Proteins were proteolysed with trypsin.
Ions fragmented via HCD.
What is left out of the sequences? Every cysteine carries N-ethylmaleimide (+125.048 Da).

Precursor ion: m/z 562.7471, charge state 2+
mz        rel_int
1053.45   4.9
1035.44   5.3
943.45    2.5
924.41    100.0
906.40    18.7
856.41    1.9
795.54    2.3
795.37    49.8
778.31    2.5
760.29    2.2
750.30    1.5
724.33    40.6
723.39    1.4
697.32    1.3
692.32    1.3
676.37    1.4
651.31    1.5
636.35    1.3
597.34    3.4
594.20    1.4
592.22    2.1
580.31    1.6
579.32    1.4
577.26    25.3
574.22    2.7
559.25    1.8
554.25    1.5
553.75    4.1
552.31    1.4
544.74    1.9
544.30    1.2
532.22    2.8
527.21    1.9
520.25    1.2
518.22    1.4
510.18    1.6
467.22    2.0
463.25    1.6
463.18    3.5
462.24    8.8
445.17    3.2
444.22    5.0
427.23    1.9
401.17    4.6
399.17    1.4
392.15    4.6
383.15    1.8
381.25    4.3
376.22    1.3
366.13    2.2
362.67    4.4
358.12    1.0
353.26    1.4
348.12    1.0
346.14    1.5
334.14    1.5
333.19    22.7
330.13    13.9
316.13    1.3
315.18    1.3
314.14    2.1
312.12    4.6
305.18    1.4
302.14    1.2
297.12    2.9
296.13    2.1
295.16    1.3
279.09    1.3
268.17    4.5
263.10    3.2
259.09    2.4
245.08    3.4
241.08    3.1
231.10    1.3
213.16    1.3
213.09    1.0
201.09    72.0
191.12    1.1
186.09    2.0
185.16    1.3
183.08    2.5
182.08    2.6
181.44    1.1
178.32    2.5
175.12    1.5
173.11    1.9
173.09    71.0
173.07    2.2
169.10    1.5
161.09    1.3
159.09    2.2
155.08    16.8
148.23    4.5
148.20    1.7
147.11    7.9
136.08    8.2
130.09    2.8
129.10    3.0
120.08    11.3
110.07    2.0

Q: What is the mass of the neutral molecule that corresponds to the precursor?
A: Using (m/z − 1.00728) × 2, the mass is 1123.480 Da.

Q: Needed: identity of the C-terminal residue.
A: Residue: lysine (K).

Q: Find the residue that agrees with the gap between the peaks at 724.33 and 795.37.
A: Here the gap is 71.04, a match for alanine (A) with its residue mass of 71.04.

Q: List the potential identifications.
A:
1) AEEAFDEWK (99%)

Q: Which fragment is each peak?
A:
y1 147.11
y2 333.19
y3 462.24
y4 577.26
y5 724.33
y5 2+ 362.67
y6 795.37
y7 924.41
y8 1053.45
b2 201.09
b3 330.13
b4 401.17
y1-H2O 129.10
y1-NH3 130.09
y2-H2O 315.18
y3-H2O 444.22
y4-H2O 559.25
y7-H2O 906.40
y8-H2O 1035.44
y8-H2O 2+ 518.22
b2-H2O 183.08
b3-H2O 312.12
b4-H2O 383.15
a2 173.09
internal-EE-CO 231.10
internal-EE-H2O 241.08
internal-DE 245.08
internal-EE 259.09
internal-FD 263.10
internal-EW 316.13
internal-AFD 334.14
internal-FDE 392.15
internal-EAFD 463.18
imm F 120.08
imm W 159.09